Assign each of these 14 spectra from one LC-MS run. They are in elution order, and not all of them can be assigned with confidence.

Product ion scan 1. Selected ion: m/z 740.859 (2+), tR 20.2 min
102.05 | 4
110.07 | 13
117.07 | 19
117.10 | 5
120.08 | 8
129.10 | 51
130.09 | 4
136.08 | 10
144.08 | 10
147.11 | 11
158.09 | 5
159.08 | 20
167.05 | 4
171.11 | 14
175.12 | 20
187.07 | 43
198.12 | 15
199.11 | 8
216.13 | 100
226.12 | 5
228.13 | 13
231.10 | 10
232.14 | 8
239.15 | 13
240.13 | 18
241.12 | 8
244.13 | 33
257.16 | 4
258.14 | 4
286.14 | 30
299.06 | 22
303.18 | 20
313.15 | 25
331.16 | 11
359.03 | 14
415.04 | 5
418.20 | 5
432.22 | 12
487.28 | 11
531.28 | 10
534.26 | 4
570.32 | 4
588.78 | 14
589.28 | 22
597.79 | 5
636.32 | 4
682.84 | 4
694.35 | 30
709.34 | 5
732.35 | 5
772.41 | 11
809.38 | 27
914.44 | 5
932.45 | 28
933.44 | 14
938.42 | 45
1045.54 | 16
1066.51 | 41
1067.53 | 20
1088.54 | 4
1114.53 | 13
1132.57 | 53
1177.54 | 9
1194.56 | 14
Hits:
1. DAVQKEDYVEAGR at M+1, 99%
Chemical formula: C62H98N18O24 | Share of listed intensity explained: 38% | Cleavages seen: 12 of 12 | Species: Phaeodactylum tricornutum | Neutral mass: 1479.703 Da (M+1 peak)
Peak assignments:
y8 938.42
b2 187.07
y9 1066.51
y6 694.35
b3 286.14
y7 809.38
b10^2+ 589.28
y1 175.12
a2 159.08
y3 303.18
y10 1194.56
y10-18^2+ 588.78
y4 432.22
imm(Y) 136.08
y5 531.28
b10 1177.54
y2 232.14
y1-17 158.09
y10^2+ 597.79
imm(E) 102.05
a3 258.14
y12^2+ 682.84

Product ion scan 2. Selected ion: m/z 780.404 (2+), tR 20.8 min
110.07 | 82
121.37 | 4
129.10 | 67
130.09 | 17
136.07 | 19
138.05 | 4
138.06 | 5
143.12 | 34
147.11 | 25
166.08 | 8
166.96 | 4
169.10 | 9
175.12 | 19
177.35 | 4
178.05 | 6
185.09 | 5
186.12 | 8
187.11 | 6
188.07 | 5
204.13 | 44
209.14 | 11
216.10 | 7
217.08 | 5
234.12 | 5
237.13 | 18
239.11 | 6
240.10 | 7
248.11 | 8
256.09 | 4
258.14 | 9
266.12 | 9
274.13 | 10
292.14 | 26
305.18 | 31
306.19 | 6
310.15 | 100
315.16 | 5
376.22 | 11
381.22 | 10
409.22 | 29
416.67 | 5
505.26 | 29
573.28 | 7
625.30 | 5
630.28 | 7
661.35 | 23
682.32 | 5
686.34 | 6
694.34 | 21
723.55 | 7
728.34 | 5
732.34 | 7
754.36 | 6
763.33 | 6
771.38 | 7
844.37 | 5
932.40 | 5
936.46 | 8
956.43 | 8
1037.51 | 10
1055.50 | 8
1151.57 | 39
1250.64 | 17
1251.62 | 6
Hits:
1. ATHVNTFQGVEATGK, 90%
Chemical formula: C67H106N20O23 | Share of listed intensity explained: 69% | Cleavages seen: 11 of 14 | Species: Phaeodactylum tricornutum | Neutral mass: 1558.793 Da
Peak assignments:
b3 310.15
imm(H) 110.07
y1-18 129.10
y2 204.13
y11 1151.57
y3 305.18
y5 505.26
b4 409.22
b3-18 292.14
y1 147.11
y7 661.35
y13^2+ 694.34
int(HV) 237.13
y12 1250.64
y1-17 130.09
y4 376.22
int(HV-28) 209.14
y10 1037.51
a4 381.22
y2-18 186.12
b7 771.38
int(NT) 216.10
y2-17 187.11
int(TH) 239.11
int(VNT) 315.16

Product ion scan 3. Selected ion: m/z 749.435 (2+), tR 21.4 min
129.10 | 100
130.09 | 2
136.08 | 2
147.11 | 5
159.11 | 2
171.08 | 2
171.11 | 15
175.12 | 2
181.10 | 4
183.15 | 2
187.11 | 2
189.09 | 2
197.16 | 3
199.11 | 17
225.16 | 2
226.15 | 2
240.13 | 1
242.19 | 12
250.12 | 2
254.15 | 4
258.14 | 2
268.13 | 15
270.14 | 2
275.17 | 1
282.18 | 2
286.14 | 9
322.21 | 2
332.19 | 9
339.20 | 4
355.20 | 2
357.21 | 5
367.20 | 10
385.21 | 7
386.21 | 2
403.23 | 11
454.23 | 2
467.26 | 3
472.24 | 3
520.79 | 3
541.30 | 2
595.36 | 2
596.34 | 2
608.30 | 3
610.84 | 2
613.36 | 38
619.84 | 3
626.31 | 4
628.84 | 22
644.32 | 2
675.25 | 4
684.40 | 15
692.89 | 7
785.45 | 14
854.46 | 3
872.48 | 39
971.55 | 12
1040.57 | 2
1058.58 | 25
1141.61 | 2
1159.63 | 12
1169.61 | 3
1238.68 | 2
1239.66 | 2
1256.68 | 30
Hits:
1. LKPTSVSTAPIAGQK, 99%
Chemical formula: C66H116N18O21 | Share of listed intensity explained: 90% | Cleavages seen: 13 of 14 | Species: Phaeodactylum tricornutum | Neutral mass: 1496.855 Da
Peak assignments:
y1-18 129.10
y9 872.48
y6 613.36
y13 1256.68
y11 1058.58
y13^2+ 628.84
int(PT) 199.11
int(PTS-18) 268.13
int(PT-28) 171.11
y7 684.40
y8 785.45
b2 242.19
y12 1159.63
y10 971.55
y4 403.23
int(PTS) 286.14
y3 332.19
int(PTSV) 385.21
y14^2+ 692.89
b7^2+ 357.21
y1 147.11
int(PT-18) 181.10
int(PIAG) 339.20
int(PTSVS) 472.24
y9-18 854.46
int(PIAGQ) 467.26
y11-18^2+ 520.79
y13-18^2+ 619.84
y13-18 1238.68
b2-17 225.16
y1-17 130.09
int(API) 282.18
y2-17 258.14
y6-17 596.34
int(SV-28) 159.11
b3-17 322.21
int(SV) 187.11
y13-17 1239.66
int(TAP) 270.14
int(TS) 189.09
y12-18 1141.61
int(TS-18) 171.08
y4-17 386.21
y11-18 1040.57
int(KP) 226.15
y2 275.17

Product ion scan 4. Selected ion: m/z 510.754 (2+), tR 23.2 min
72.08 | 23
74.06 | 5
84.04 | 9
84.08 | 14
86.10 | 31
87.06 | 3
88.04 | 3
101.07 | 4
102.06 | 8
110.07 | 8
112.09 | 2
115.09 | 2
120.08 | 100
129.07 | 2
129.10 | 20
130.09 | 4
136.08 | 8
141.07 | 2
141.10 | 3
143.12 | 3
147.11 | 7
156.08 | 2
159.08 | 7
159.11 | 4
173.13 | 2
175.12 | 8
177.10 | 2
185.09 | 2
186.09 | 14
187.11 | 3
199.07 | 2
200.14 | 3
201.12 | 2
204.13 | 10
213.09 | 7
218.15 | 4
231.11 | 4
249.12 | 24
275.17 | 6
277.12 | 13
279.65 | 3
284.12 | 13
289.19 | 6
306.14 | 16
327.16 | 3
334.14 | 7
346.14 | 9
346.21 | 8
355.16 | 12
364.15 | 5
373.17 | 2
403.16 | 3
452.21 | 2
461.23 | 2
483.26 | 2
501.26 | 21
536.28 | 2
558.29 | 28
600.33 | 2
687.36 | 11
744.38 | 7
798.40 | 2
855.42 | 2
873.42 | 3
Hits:
1. FESVPD[Carbamidomethyl]AAK, 65%
Neutral mass: 1019.493 Da
Peak assignments:
imm(F) 120.08
y5 558.29
a2 249.12
imm(V) 72.08
y1-18 129.10
imm(K-17) 84.08
b2 277.12
imm(E-18) 84.04
b3-18 346.14
imm(E) 102.06
y7 744.38
y1 147.11
y3 289.19
b3 364.15
y1-17 130.09
int(SV-28) 159.11
y2 218.15
y8 873.42
y5^2+ 279.65
y2-18 200.14
int(SV) 187.11
y2-17 201.12
y4 461.23
y8-18 855.42

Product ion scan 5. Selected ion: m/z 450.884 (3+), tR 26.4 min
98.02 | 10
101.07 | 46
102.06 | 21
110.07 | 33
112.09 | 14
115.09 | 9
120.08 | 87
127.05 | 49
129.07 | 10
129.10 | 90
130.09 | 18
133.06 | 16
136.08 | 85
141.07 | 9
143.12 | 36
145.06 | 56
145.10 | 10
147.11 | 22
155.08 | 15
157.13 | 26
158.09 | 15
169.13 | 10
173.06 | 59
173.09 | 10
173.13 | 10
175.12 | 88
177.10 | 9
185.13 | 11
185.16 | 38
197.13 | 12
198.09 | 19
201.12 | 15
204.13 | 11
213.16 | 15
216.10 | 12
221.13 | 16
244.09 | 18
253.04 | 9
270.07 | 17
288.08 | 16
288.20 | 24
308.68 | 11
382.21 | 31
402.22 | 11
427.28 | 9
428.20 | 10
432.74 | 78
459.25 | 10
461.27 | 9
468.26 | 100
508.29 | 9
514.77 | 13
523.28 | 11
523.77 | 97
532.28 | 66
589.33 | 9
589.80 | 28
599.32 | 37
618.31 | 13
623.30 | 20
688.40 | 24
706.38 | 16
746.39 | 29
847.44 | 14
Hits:
1. DGDQATFD[Carbamidomethyl]RLR, 75%
Neutral mass: 1349.630 Da
Peak assignments:
y7^2+ 468.26
y8-17^2+ 523.77
y1 175.12
imm(F) 120.08
y6^2+ 432.74
y8^2+ 532.28
b2 173.06
a2 145.06
imm(Q) 101.07
y4-17 599.32
y5^2+ 382.21
y5-17 746.39
y9^2+ 589.80
y2 288.20
int(DQ) 244.09
b3-18 270.07
b3 288.08
int(AT-18) 155.08
y1-17 158.09
y6-17 847.44
imm(R-17) 112.09
y10^2+ 618.31
int(DQ-28) 216.10
y8-18^2+ 523.28
y4^2+ 308.68
int(AT-28) 145.10
int(AT) 173.09
y7-18^2+ 459.25
y3-17 427.28

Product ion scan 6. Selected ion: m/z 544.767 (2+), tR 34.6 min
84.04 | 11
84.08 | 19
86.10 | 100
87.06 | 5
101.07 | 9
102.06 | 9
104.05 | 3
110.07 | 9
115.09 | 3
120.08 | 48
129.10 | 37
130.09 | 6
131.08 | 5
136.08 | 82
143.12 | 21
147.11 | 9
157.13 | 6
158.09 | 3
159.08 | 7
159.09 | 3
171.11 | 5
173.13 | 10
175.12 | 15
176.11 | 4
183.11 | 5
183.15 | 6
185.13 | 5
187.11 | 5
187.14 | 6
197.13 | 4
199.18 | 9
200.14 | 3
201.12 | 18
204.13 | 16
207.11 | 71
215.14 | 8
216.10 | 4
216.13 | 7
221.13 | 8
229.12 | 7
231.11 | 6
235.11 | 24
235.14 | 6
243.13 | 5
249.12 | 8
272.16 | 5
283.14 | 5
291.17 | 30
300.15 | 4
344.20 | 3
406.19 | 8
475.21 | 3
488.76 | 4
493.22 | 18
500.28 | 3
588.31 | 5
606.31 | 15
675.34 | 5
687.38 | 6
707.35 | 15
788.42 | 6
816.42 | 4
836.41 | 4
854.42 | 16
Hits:
1. AYFTLSD[Carbamidomethyl]SK, 55%
Neutral mass: 1087.519 Da
Peak assignments:
imm(L/I) 86.10
imm(Y) 136.08
a2 207.11
imm(F) 120.08
y1-18 129.10
b2 235.11
imm(K-17) 84.08
int(LS) 201.12
y4 493.22
y7 854.42
y6 707.35
y5 606.31
int(LS-28) 173.13
y1 147.11
int(FT-28) 221.13
int(TL) 215.14
int(FT) 249.12
y3 406.19
y2-18 216.13
int(TL-28) 187.14
y1-17 130.09
int(FT-18) 231.11
int(LS-18) 183.11
int(TL-18) 197.13
y7-18 836.41
y4-18 475.21

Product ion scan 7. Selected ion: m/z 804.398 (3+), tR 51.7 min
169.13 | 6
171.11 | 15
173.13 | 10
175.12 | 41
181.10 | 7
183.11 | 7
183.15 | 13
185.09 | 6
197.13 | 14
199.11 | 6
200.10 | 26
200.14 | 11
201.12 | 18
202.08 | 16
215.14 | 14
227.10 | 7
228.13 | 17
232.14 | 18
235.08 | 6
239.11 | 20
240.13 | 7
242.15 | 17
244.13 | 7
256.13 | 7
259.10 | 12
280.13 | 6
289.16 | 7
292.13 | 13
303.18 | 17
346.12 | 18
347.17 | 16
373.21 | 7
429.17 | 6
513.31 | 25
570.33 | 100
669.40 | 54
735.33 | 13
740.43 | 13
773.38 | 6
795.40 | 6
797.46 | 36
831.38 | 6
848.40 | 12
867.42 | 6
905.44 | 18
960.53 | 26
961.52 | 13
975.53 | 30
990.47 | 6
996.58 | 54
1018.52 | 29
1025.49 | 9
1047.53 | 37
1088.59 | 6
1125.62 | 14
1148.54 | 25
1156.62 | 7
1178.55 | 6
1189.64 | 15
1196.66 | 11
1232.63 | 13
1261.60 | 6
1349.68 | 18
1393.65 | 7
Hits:
1. KVDDYNLGIC[Carbamidomethyl]GQSYQVGPLGAR at M+1, 95%
Chemical formula: C104H164N30O34S | Share of listed intensity explained: 43% | Cleavages seen: 12 of 21 | Species: Phaeodactylum tricornutum | Neutral mass: 2410.172 Da (M+1 peak)
Peak assignments:
y6 570.33
y7 669.40
y1 175.12
y8 797.46
b9 1018.52
y9 960.53
y5 513.31
int(C[Carbamidomethyl]GQ) 346.12
b8 905.44
y3 303.18
int(LGA) 242.15
y12 1232.63
b6 735.33
b7 848.40
y19-18^2+ 1025.49
b10 1178.55
b7-17 831.38
y15-17^2+ 773.38

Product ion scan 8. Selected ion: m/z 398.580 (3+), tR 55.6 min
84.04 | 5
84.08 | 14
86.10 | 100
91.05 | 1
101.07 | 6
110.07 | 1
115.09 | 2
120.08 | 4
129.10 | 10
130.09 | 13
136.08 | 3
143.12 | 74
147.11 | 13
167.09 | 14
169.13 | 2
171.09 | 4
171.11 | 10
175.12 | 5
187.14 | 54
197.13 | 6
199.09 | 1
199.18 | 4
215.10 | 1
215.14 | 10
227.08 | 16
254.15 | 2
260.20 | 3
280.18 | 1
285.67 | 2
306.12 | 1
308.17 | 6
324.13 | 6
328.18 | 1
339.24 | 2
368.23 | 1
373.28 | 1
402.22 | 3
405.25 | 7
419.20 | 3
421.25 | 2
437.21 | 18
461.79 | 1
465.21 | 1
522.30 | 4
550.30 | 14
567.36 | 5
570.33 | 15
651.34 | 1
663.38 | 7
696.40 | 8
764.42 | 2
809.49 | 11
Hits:
1. GLTLLEH[Carbamidomethyl]LIK, 75%
Neutral mass: 1192.718 Da
Peak assignments:
imm(L/I) 86.10
a2 143.12
y3^2+ 187.14
int(LEH[Carbamidomethyl]) 437.21
int(LLEH[Carbamidomethyl]) 550.30
imm(K-17) 84.08
y1 147.11
y1-17 130.09
y6 809.49
y1-18 129.10
int(LT) 215.14
b2 171.11
y5 696.40
y6^2+ 405.25
int(H[Carbamidomethyl]L) 308.17
int(EH[Carbamidomethyl]) 324.13
int(LT-18) 197.13
imm(E-18) 84.04
y4 567.36
b7-18^2+ 402.22
int(LEH[Carbamidomethyl]-18) 419.20
y2 260.20
int(H[Carbamidomethyl]LI) 421.25
b3-18 254.15
imm(H) 110.07
y7^2+ 461.79
y3 373.28
int(EH[Carbamidomethyl]-18) 306.12
int(H[Carbamidomethyl]L-28) 280.18

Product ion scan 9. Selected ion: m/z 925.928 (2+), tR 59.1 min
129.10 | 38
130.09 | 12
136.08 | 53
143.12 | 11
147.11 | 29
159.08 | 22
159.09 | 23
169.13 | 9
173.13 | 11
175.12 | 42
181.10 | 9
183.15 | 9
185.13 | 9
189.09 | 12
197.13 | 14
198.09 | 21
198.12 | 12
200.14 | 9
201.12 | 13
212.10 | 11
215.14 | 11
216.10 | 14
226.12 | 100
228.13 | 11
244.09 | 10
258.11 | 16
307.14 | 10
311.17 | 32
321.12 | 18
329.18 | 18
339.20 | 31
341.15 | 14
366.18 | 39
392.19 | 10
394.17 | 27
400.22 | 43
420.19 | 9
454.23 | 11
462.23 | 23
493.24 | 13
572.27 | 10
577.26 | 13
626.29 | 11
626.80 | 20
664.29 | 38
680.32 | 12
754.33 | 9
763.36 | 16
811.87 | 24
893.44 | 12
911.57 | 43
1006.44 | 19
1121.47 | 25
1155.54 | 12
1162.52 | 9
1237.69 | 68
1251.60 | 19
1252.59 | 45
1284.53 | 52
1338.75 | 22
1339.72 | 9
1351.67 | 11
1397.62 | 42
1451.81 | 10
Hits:
1. IDPQLYDD[Carbamidomethyl]AVSDWEK, 70%
Neutral mass: 1849.841 Da
Peak assignments:
imm(Y) 136.08
y10 1284.53
y11 1397.62
y5 664.29
y1-18 129.10
int(PQL) 339.20
y1 147.11
y9 1121.47
y13^2+ 811.87
imm(W) 159.09
y3 462.23
y8 1006.44
y6 763.36
int(DPQ) 341.15
y4 577.26
a2 201.12
y1-17 130.09
b4 454.23
y12-18^2+ 754.33

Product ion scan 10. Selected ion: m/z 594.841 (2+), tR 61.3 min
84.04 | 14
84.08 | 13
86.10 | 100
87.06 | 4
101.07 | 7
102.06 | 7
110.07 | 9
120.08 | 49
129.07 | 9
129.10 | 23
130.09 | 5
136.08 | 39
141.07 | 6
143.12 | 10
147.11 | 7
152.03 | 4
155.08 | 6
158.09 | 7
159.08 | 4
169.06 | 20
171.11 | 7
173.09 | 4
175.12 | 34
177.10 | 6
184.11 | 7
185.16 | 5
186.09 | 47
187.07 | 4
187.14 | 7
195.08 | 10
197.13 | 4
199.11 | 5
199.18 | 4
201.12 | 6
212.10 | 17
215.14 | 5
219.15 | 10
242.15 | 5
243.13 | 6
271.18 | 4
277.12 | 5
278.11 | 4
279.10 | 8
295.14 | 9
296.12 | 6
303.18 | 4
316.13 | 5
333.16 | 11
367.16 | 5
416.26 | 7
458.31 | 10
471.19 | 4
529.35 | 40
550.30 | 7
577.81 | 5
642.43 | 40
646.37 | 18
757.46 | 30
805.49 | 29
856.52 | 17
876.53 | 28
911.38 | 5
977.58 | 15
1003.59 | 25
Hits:
1. GQFVDILLQR, 99%
Chemical formula: C54H89N15O15 | Share of listed intensity explained: 53% | Cleavages seen: 8 of 9 | Species: Phaeodactylum tricornutum | Neutral mass: 1187.667 Da
Peak assignments:
imm(L/I) 86.10
imm(F) 120.08
b2 186.09
y5 642.43
y4 529.35
y1 175.12
y6 757.46
y8 1003.59
b2-17 169.06
y7 856.52
imm(Q-17) 84.04
b3 333.16
y3 416.26
a2 158.09
imm(Q) 101.07
b3-17 316.13
int(LQ) 242.15
y2 303.18
Probably mixed in: NPTAYLAGLLR, charge 2, m/z 594.84; its peaks: b2 212.10, y4 458.31, y7 805.49, y8 876.53, y9 977.58

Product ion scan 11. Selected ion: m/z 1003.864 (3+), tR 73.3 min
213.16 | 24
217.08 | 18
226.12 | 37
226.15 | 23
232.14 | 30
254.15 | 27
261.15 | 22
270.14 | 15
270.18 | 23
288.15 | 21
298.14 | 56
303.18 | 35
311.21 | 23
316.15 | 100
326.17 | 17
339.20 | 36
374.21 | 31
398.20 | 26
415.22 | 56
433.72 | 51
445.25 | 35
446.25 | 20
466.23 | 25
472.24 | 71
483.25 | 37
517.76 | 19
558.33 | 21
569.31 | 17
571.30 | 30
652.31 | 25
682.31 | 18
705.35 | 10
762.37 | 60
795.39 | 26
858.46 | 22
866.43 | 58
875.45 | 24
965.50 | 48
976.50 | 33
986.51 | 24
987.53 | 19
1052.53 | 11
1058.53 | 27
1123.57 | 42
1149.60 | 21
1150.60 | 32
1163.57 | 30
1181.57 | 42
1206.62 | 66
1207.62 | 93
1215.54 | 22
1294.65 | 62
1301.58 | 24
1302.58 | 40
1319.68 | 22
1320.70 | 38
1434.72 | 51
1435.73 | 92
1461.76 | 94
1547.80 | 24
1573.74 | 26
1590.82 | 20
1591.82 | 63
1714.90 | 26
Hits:
1. HGASVTELAVSELPGVPGAIFTIGTGNTAGGK at M+1, 90%
Chemical formula: C132H214N36O44 | Share of listed intensity explained: 49% | Cleavages seen: 14 of 31 | Species: Phaeodactylum tricornutum | Neutral mass: 3008.570 Da (M+1 peak)
Peak assignments:
int(VSE) 316.15
y16 1461.76
b13 1294.65
y9 762.37
b9 866.43
int(VSE-18) 298.14
int(TELA) 415.22
b9^2+ 433.72
b10 965.50
b12 1181.57
y12 1123.57
int(PGA) 226.12
b10^2+ 483.25
int(PGAI) 339.20
y11 976.50
b12-18 1163.57
int(PGV) 254.15
y19 1714.90
b8^2+ 398.20
b8 795.39
b16 1547.80
y10 875.45
y3 261.15
int(SVT) 288.15
b11-18^2+ 517.76
b7 682.31
int(SVT-18) 270.14
b11 1052.53
y8 705.35

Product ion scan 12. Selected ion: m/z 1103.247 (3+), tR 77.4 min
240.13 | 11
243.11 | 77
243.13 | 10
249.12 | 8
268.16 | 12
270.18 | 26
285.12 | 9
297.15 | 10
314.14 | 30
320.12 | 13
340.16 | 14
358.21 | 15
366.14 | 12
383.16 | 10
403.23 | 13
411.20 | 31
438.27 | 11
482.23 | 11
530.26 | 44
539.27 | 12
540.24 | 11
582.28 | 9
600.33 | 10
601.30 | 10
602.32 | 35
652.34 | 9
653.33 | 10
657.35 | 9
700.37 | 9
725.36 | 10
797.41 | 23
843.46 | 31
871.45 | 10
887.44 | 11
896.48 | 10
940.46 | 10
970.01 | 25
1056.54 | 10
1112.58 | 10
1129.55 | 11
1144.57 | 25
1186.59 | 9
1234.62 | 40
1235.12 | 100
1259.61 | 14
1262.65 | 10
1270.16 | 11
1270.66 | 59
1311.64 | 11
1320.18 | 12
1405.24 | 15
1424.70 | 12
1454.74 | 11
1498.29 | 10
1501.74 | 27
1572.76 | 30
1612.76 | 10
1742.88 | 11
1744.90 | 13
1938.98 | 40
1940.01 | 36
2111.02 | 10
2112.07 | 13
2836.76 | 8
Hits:
1. NGAASVGLVAPLFD[Carbamidomethyl]PVAVANKDWDQIAQNAAK, 90%
Chemical formula: C147H231N41O46 | Share of listed intensity explained: 58% | Cleavages seen: 16 of 31 | Species: Phaeodactylum tricornutum | Neutral mass: 3306.719 Da
Peak assignments:
y22^2+ 13C 1235.12
b3 243.11
int(PLFD[Carbamidomethyl]) 530.26
y18 1938.98
y22^2+ 1234.62
y6 602.32
y8 843.46
y14 1572.76
b4 314.14
y13 1501.74
int(VGL) 270.18
y18^2+ 970.01
y10 1144.57
y7^2+ 358.21
y11 1259.61
y4 403.23
int(FD[Carbamidomethyl]) 320.12
int(VAP) 268.16
y20^2+ 1129.55
y16 1742.88
b7-17 540.24
b6-18 482.23
y23^2+ 1270.16
y19 2111.02
b5-18 383.16
b8-17 653.33
b8-18 652.34

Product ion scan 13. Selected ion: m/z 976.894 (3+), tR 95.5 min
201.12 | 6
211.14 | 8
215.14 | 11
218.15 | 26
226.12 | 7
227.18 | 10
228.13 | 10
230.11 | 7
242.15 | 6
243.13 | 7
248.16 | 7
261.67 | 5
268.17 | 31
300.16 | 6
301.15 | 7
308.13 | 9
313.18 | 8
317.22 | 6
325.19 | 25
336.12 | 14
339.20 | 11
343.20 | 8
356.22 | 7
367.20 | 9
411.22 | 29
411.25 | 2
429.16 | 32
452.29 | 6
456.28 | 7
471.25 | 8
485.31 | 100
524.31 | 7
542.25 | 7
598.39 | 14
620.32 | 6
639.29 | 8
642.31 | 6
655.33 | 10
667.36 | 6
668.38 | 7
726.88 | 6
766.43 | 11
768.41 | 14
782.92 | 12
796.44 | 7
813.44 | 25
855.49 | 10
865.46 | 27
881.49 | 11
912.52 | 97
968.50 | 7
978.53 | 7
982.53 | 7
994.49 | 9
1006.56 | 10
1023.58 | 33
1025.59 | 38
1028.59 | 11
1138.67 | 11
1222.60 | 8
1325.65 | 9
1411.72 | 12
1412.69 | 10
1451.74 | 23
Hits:
1. LTQIGTAQPLPSDELLLILGQELPAVAK, 99%
Chemical formula: C133H226N32O41 | Share of listed intensity explained: 66% | Cleavages seen: 14 of 27 | Species: Phaeodactylum tricornutum | Neutral mass: 2927.660 Da | Termini: one end was not made by the enzyme
Peak assignments:
y5 485.31
y9 912.52
y10 1025.59
b10 1023.58
int(PSDE) 429.16
int(PAV) 268.17
int(ELPA) 411.22
y2 218.15
b8 813.44
b14 1451.74
y6 598.39
b2 215.14
int(QPL) 339.20
y11 1138.67
int(LL) 227.18
y8 855.49
int(PSDELL) 655.33
b10-17 1006.56
int(PL) 211.14
b3 343.20
int(TQ) 230.11
int(TAQ) 301.15
int(ELL) 356.22
int(QP) 226.12
int(EL) 243.13
b4 456.28
int(PSDEL) 542.25
y2-17 201.12
y3 317.22
int(QI) 242.15

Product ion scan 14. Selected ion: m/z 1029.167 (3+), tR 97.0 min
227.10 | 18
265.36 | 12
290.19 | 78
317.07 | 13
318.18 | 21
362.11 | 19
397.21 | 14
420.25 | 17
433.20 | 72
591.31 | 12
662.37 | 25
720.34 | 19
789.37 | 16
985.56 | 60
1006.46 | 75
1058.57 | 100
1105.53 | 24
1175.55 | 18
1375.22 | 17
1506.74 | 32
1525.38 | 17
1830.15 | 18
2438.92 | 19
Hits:
1. [Carbamidomethyl]-FLDWTSQAVC[Carbamidomethyl]SNIGYDLPEAVIEATTK, 40%
Neutral mass: 3084.479 Da
Peak assignments:
y10 1058.57
a2 290.19
b8 1006.46
b3 433.20
y14 1506.74
y6 662.37
b9 1105.53
b2 318.18
b5 720.34
int(C[Carbamidomethyl]SN) 362.11
int(PE) 227.10
y4 420.25
b6-18 789.37
int(PEAV) 397.21

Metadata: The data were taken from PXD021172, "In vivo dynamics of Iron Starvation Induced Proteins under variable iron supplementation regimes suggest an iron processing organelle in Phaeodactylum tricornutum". This sample is of Phaeodactylum tricornutum origin. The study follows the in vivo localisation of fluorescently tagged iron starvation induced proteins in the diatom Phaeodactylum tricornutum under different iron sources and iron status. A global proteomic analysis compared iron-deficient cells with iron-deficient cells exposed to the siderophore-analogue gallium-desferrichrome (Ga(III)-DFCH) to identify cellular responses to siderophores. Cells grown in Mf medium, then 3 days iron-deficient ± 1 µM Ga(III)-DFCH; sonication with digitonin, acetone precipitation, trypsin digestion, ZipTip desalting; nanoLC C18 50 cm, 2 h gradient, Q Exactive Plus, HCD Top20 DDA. Protein cleavage by trypsin. Instrument = Q Exactive Plus.